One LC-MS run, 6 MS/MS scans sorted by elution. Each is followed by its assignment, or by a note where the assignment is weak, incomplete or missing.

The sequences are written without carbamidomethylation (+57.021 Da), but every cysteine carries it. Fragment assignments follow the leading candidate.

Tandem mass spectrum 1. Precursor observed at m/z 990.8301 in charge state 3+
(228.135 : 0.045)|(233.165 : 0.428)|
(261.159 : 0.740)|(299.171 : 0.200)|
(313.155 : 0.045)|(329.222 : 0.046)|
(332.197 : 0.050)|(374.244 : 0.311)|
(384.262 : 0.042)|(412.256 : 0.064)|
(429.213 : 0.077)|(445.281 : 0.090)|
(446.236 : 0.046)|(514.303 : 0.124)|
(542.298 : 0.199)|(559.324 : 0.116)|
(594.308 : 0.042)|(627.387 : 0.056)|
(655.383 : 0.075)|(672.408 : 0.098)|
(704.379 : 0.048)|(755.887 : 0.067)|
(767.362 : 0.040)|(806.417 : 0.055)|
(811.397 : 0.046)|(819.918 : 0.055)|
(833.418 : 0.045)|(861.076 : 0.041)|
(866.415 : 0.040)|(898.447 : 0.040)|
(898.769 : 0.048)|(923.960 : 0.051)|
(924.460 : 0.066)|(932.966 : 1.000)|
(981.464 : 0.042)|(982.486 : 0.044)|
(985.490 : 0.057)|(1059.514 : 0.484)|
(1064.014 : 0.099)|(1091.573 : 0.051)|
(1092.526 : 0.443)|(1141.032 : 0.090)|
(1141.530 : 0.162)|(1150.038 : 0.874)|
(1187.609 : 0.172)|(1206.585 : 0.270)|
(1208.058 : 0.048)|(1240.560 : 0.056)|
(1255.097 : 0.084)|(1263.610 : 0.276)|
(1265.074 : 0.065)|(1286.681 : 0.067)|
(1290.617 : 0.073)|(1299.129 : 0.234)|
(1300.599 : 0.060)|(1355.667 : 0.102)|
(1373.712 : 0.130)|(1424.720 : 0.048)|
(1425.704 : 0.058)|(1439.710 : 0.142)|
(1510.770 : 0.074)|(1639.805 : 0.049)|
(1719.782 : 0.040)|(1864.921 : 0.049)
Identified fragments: [(932.97, "y16^2"), (1150.04, "y20^2"), (261.16, "b2"), (1059.51, "y9"), (1092.53, "y19^2"), (233.17, "a2"), (374.24, "b3"), (1263.61, "y22^2"), (1206.59, "y21^2"), (1299.13, "y23^2"), (299.17, "int LAN"), (542.30, "b5-17"), (1187.61, "y10"), (1141.53, "y20-17^2"), (1373.71, "y12"), (559.32, "b5"), (1355.67, "y24^2"), (1064.01, "y18^2"), (672.41, "b6"), (445.28, "b4"), (1141.03, "y20-18^2"), (1255.10, "y22-17^2"), (655.38, "b6-17"), (1510.77, "y13"), (1290.62, "y23-17^2"), (1286.68, "y11"), (755.89, "y13^2"), (924.46, "y16-17^2"), (412.26, "int LLAN"), (819.92, "y14^2"), (923.96, "y16-18^2"), (1864.92, "y16"), (704.38, "y6"), (811.40, "y14-17^2"), (833.42, "y7"), (228.14, "int NL"), (594.31, "y10^2"), (866.42, "y23^3")]
Shortlist:
  FLLANLN[+0.9840]GFDPEQHSVKPEEMAVLDR (90%)
Molecular formula: C132H204N34O42S | Bond coverage: 16 of 25 | Protein: Isoleucine--tRNA ligase (ileS, Q7N8X2) | Taxon: Photorhabdus laumondii | Precursor neutral mass: 2969.468 Da

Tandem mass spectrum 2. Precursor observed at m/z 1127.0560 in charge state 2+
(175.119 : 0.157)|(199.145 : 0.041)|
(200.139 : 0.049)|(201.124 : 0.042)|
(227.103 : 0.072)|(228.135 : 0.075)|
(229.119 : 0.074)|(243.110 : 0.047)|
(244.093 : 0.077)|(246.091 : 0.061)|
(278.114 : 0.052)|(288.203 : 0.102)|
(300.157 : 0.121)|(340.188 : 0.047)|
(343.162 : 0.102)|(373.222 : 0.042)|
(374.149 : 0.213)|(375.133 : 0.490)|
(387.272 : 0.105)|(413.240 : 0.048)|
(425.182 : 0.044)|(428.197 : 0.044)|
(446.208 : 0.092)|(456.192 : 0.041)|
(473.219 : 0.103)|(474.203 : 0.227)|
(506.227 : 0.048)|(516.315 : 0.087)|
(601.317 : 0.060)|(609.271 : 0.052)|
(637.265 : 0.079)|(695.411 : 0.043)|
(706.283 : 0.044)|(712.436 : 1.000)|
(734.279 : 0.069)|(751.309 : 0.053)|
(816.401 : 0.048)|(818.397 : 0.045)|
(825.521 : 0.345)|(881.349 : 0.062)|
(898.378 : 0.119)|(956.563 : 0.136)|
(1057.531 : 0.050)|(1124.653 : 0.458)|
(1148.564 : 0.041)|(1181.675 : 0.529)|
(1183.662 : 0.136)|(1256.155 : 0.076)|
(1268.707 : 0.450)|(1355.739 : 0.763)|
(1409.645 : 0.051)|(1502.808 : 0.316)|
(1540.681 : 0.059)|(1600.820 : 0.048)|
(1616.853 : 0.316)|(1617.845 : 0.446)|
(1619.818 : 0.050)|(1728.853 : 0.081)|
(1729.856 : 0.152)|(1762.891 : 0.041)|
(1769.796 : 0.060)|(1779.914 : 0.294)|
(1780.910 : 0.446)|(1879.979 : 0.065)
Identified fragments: [(712.44, "y6"), (1355.74, "y13"), (1181.68, "y11"), (375.13, "b3"), (1124.65, "y10"), (1268.71, "y12"), (1617.85, "y15 iso1"), (1780.91, "y16 iso1"), (825.52, "y7"), (1502.81, "y14"), (1616.85, "y15"), (1779.91, "y16"), (474.20, "b4"), (175.12, "y1"), (956.56, "y8"), (898.38, "b7"), (387.27, "y3"), (343.16, "int N[+0.9840]QV"), (288.20, "y2"), (446.21, "a4"), (516.32, "y4"), (637.27, "b5"), (244.09, "int N[+0.9840]Q"), (228.14, "int QV"), (229.12, "int VE"), (734.28, "b6-17"), (881.35, "b7-17"), (751.31, "b6"), (278.11, "int YN"), (609.27, "a5"), (200.14, "int QV-28"), (506.23, "int N[+0.9840]QVY"), (425.18, "int YNF"), (695.41, "y6-17"), (201.12, "int VE-28"), (456.19, "b4-18"), (1762.89, "y16-17")]
Shortlist:
  MN[+0.9840]QVYNFSSGPAMLPVEVLR (55%)
  MNQ[+0.9840]VYNFSSGPAMLPVEVLR (35%)
  MNQVYN[+0.9840]FSSGPAMLPVEVLR (5%)
Protein: Phosphoserine aminotransferase (serC, Q7N6D6) | Taxon: Photorhabdus laumondii | Precursor neutral mass: 2252.097 Da

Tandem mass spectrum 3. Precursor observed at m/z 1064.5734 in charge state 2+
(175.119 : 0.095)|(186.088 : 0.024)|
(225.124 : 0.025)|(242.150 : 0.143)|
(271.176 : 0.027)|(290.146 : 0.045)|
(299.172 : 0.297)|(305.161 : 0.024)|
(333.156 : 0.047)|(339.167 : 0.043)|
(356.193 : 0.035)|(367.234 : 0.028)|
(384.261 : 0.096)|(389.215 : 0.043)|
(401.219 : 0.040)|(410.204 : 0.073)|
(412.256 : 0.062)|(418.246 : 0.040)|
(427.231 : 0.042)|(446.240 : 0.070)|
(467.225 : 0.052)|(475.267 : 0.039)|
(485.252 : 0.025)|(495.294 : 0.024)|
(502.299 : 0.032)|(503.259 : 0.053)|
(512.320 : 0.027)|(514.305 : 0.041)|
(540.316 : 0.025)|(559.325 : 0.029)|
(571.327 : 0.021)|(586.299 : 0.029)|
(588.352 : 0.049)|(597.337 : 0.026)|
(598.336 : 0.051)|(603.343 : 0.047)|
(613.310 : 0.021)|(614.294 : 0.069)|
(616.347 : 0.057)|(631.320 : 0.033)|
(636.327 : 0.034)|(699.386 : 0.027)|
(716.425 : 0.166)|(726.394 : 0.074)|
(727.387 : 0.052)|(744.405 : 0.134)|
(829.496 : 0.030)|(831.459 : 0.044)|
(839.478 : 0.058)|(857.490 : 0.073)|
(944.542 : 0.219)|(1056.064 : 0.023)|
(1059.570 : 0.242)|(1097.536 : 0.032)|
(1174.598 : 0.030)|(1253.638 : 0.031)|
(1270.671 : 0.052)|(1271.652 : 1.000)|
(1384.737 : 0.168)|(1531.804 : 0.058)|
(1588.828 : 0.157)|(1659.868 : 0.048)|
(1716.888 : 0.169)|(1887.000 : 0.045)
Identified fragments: [(1271.65, "y11"), (299.17, "b3"), (1059.57, "y9"), (944.54, "y8"), (1716.89, "y16"), (1384.74, "y12"), (716.43, "y6"), (1588.83, "y14"), (242.15, "b2"), (744.41, "b8"), (384.26, "a4"), (175.12, "y1"), (726.39, "b8-18"), (857.49, "b9"), (412.26, "b4"), (1531.80, "y13"), (839.48, "b9-18"), (727.39, "b8-18 iso1"), (1659.87, "y15"), (333.16, "int GAGF"), (603.34, "y5"), (1887.00, "y18"), (290.15, "y2"), (831.46, "y7"), (389.22, "y3"), (356.19, "int QGIG"), (636.33, "y11^2"), (502.30, "y4"), (1253.64, "y11-18"), (1174.60, "y10"), (829.50, "a9"), (512.32, "a6"), (271.18, "a3"), (597.34, "b7"), (540.32, "b6"), (225.12, "b2-17"), (186.09, "int QG"), (1056.06, "precursor-17^2")]
Shortlist:
  IQGIGAGFIPDN[+0.9840]LDLTLVDR (99%)
Molecular formula: C95H154N24O31 | Bond coverage: 18 of 19 | Protein: Cysteine synthase (cysK, A0A6L9JIC4) | Taxon: Photorhabdus laumondii | Precursor neutral mass: 2127.132 Da

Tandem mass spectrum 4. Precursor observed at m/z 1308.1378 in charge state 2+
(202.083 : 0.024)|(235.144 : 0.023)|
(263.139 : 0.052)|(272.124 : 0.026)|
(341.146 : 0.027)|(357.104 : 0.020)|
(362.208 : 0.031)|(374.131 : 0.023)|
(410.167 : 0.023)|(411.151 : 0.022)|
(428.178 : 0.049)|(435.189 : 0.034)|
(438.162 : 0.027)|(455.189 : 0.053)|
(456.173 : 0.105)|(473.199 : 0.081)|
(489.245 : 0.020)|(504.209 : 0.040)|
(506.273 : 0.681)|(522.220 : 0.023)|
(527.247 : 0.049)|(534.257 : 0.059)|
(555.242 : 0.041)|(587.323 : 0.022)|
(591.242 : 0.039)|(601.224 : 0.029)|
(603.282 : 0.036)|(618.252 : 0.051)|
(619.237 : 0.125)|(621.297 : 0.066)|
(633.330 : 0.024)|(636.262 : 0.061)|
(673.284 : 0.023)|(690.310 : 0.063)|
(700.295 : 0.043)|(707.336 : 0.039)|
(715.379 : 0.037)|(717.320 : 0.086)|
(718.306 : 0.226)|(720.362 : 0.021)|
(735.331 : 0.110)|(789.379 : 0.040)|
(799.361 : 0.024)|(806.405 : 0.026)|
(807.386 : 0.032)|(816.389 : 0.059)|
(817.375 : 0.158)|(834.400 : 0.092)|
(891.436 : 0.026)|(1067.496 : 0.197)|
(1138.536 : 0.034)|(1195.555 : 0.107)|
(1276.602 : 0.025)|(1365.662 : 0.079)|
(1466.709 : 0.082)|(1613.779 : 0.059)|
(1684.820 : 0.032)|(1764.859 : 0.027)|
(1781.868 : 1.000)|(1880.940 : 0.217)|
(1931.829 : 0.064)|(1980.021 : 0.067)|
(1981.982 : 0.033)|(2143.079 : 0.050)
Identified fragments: [(1781.87, "y16"), (506.27, "y4"), (718.31, "b7-17"), (1880.94, "y17"), (1067.50, "y8"), (817.38, "b8-17"), (619.24, "b6-17"), (735.33, "b7"), (1195.56, "y10"), (456.17, "b5-17"), (834.40, "b8"), (717.32, "b7-18"), (1466.71, "y13"), (473.20, "b5"), (1365.66, "y12"), (1980.02, "y18"), (621.30, "y5"), (636.26, "b6"), (1613.78, "y14"), (816.39, "b8-18"), (455.19, "b5-18"), (263.14, "int VY"), (618.25, "b6-18"), (2143.08, "y19"), (707.34, "a7"), (435.19, "int N[+0.9840]GVY"), (1138.54, "y9"), (807.39, "y6"), (1684.82, "y15"), (362.21, "int VYV"), (272.12, "int N[+0.9840]GV"), (891.44, "y16^2"), (806.41, "a8"), (202.08, "b2"), (374.13, "b4"), (235.14, "int VY-28"), (587.32, "int PAFTGL"), (357.10, "b4-17"), (489.25, "y4-17")]
Shortlist:
  NSN[+0.9840]GVYVVPAFTGLGAPYWDPYAR (95%)
Molecular formula: C123H171N29O35 | Bond coverage: 16 of 23 | Protein: Glycerol kinase (glpK, Q7MYB6) | Taxon: Photorhabdus laumondii | Precursor neutral mass: 2614.261 Da

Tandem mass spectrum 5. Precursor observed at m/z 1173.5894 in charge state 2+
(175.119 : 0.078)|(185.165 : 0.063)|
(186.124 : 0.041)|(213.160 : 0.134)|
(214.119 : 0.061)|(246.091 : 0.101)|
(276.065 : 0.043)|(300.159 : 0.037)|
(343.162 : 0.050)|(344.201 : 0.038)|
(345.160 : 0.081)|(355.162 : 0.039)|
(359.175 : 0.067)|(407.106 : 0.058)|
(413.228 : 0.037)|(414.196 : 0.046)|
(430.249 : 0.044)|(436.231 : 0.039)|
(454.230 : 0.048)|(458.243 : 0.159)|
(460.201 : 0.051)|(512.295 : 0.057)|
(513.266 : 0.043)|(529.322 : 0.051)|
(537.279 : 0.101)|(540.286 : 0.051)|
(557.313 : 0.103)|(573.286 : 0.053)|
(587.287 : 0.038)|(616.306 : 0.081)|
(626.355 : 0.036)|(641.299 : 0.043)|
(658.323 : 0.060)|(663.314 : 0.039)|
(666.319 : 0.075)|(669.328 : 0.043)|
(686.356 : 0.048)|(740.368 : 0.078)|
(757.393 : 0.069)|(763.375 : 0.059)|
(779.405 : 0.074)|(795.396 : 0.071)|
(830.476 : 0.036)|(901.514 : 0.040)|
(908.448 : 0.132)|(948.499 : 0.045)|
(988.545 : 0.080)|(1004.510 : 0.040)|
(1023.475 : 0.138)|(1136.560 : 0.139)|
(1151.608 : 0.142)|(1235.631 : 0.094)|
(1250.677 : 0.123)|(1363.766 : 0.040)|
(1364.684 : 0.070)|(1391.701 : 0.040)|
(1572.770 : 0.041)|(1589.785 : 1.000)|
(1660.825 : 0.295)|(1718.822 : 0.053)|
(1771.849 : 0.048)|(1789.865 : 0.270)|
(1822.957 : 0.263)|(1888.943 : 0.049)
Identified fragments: [(1589.79, "y13"), (1660.83, "y14"), (1789.87, "y15"), (458.24, "b4"), (1136.56, "y9"), (1023.48, "y8"), (213.16, "b2"), (908.45, "y7"), (557.31, "b5"), (246.09, "int MN"), (537.28, "y4"), (1235.63, "y10"), (345.16, "int MNV"), (740.37, "b7-17"), (175.12, "y1"), (666.32, "y5"), (779.41, "y6"), (795.40, "y13^2"), (1364.68, "y11"), (757.39, "b7"), (359.18, "int LMN"), (185.17, "a2"), (214.12, "int NV"), (529.32, "a5"), (540.29, "b5-17"), (343.16, "int NVE"), (1888.94, "y16"), (1771.85, "y15-18"), (686.36, "b6"), (454.23, "int PQEV"), (414.20, "int NVEA"), (430.25, "a4"), (669.33, "b6-17"), (186.12, "int NV-28"), (1572.77, "y13-17"), (355.16, "int PQE"), (436.23, "y3"), (344.20, "b3"), (300.16, "int VEA")]
Shortlist:
  VLMNVEAPQEVIDELETNFR (99%)
Molecular formula: C102H164N26O35S | Bond coverage: 16 of 19 | Protein: Small ribosomal subunit protein bS6 (rpsF, Q7MYU7) | Taxon: Photorhabdus laumondii | Precursor neutral mass: 2345.164 Da

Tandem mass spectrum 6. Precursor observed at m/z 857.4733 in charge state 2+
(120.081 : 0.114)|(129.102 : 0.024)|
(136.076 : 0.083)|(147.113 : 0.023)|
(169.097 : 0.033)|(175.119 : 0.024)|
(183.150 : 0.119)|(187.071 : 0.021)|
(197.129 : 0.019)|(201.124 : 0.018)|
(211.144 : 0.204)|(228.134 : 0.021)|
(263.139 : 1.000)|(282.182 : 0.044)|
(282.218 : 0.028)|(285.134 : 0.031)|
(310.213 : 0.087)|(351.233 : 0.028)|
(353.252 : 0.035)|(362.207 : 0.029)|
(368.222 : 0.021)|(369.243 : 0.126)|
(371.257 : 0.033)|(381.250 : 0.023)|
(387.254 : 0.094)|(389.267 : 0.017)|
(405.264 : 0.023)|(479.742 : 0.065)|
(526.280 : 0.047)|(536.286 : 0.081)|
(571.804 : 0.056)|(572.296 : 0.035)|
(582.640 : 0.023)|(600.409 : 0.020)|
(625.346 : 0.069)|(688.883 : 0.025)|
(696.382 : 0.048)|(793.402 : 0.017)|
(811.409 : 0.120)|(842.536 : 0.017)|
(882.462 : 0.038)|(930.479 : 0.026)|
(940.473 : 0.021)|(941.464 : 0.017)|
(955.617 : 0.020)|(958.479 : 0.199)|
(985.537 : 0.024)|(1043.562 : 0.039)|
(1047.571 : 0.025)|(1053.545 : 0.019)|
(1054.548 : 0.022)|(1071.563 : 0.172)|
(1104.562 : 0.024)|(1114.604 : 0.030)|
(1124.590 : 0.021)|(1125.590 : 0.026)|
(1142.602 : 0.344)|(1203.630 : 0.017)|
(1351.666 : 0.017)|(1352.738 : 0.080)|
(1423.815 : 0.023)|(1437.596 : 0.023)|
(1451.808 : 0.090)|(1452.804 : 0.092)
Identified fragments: [(263.14, "y2"), (1142.60, "b10"), (211.14, "int PL"), (958.48, "b8"), (1071.56, "b9"), (811.41, "b7"), (183.15, "int PL-28"), (120.08, "F immonium"), (1452.80, "b13 iso1"), (1451.81, "b13"), (310.21, "int PLV"), (536.29, "b9^2"), (1352.74, "b12"), (625.35, "b5"), (479.74, "b8^2"), (571.80, "b10^2"), (696.38, "b6"), (526.28, "b4"), (282.18, "int IAP"), (1043.56, "a9"), (572.30, "b10^2 iso1"), (169.10, "int AP"), (285.13, "b2"), (1114.60, "a10"), (362.21, "y3"), (930.48, "a8"), (1125.59, "b10-18 iso1"), (381.25, "int APLV"), (1423.82, "a13"), (1054.55, "b9-18 iso1"), (940.47, "b8-18"), (1124.59, "b10-18"), (228.13, "int QV"), (187.07, "int AD"), (1053.55, "b9-18"), (197.13, "int VP"), (941.46, "b8-18 iso1"), (793.40, "b7-18")]
Shortlist:
  HFLQVADFIAPLVPF (99%)
Molecular formula: C86H124N18O19 | Bond coverage: 10 of 14 | Protein: Phosphatidylglycerol--prolipoprotein diacylglyceryl transferase (lgt, Q7N8U5) | Taxon: Photorhabdus laumondii | Precursor neutral mass: 1712.932 Da

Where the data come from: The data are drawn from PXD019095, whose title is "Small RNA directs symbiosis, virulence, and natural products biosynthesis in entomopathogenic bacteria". This one is from Photorhabdus laumondii. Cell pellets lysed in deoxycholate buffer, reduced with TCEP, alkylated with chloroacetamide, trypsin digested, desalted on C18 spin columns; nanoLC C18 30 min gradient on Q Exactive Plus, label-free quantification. The proteins had been digested by trypsin.